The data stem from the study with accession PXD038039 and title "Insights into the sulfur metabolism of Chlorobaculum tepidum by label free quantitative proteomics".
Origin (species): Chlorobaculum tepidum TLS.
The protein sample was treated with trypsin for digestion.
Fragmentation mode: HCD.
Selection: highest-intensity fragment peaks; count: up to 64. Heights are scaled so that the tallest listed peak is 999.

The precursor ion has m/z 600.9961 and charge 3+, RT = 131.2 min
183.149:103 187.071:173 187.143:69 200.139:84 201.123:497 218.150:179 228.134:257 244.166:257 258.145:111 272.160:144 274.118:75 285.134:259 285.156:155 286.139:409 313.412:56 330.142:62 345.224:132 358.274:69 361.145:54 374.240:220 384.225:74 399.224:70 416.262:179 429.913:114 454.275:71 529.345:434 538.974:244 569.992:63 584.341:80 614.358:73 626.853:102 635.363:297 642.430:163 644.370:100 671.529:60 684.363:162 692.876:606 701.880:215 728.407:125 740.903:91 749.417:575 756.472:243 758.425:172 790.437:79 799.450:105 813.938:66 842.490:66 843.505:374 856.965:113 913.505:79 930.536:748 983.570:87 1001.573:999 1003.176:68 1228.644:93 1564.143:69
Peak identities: {"y11^2": 644.370, "y12^2 +D": 701.880, "y13^2 +L": 758.425, "y14^3 +V": 538.974, "b2 +AD": 187.071, "b3 +V": 286.139, "b4 +L": 399.224, "b15^2": 813.938, "y11-H2O^2": 635.363, "y12-H2O^2": 692.876, "y13-H2O^2": 749.417, "y14-NH3^2": 799.450, "y15-NH3^2": 856.965, "a3": 258.145, "int. SAL": 272.160}
Peptide call: ADVLDSALLRPGRFDR
Match probability: 0.90
Mods: none | Molecular formula: C78H129N25O24 | Explained intensity: 32% | Bond coverage: 5 of 15 | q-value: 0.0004 | Protein: ATP-dependent zinc metalloprotease FtsH (ftsH-1, Q8KG41) | Location: 346-361 | Species: Chlorobaculum tepidum